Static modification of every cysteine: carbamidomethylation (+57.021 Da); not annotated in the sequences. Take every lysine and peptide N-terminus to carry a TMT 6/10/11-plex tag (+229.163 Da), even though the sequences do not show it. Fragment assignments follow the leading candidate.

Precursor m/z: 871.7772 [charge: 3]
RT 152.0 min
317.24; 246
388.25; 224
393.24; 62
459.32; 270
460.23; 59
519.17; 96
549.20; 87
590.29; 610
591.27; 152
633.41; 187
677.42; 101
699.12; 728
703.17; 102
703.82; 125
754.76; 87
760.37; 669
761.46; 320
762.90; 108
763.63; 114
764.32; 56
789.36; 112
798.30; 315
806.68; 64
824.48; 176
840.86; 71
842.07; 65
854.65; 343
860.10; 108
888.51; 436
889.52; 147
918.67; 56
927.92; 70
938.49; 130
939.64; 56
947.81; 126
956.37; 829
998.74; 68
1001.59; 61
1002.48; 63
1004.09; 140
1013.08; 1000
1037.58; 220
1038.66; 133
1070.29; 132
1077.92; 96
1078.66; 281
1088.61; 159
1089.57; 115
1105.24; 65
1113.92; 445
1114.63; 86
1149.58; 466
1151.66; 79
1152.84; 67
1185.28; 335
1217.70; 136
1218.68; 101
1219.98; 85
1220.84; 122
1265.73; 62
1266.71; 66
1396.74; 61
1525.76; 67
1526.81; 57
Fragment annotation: [(317.24, "y3 +AAR"), (388.25, "y4 +A"), (459.32, "y5 +A"), (590.29, "y6 +M"), (760.37, "y8 +GI"), (888.51, "y9 +Q"), (1001.59, "y10 +L"), (1088.61, "y11 +S"), (1217.70, "y12 +E"), (789.36, "y15²⁺ +NNM"), (393.24, "b1 +Y"), (549.20, "b3 +GV"), (677.42, "b5 +GA"), (824.48, "b6 +F"), (938.49, "b7 +N"), (1037.58, "b8 +V"), (1151.66, "b9 +N"), (1265.73, "b10 +N"), (633.41, "b10²⁺"), (1396.74, "b11 +M"), (699.12, "b11²⁺"), (1525.76, "b12 +E"), (763.63, "b12²⁺"), (956.37, "b16²⁺"), (1077.92, "b18²⁺ +IM"), (1113.92, "b19²⁺ +A"), (1219.98, "b22²⁺ +AAA"), (854.65, "b14-H2O²⁺"), (918.67, "b15-H2O²⁺"), (460.23, "y5 M+1"), (591.27, "y6 M+1"), (761.46, "y8 M+1"), (889.52, "y9 M+1"), (939.64, "b7 M+1"), (1038.66, "b8 M+1"), (1089.57, "y11 M+1"), (1152.84, "b9 M+1"), (1218.68, "y12 M+1"), (1526.81, "b12 M+1")]
Proposed sequence: YGVGAFNVNNMESLQGIMAAAAR
Conf.: 99%
Other candidates: n/a
PTMs: only the fixed ones; Elemental formula: C110[13C]4H182N31[15N]O34S2; Precursor mass error: +2.1 ppm; Matched intensity: 66%; Cleavages seen: 19 of 22; Protein: fructose-bisphosphate aldolase (FBA, A0SNW9); Position in protein: 18-40; Protein's organism: Paratrimastix pyriformis; Measured neutral mass: 2612.310 Da; Stretches of unproven order: G2-V3, G4-A5

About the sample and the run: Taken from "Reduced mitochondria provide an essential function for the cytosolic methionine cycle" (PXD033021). The origin of the sample is Paratrimastix pyriformis. Conditions of this sample: material: cells; tmt channels: differential centrifugation subcellular fractions (LOPIT). The protease used was trypsin. Instrument used: Orbitrap Fusion. Fragmentation used: CID. Fragment masses are of low resolution, good to about 0.5 m/z.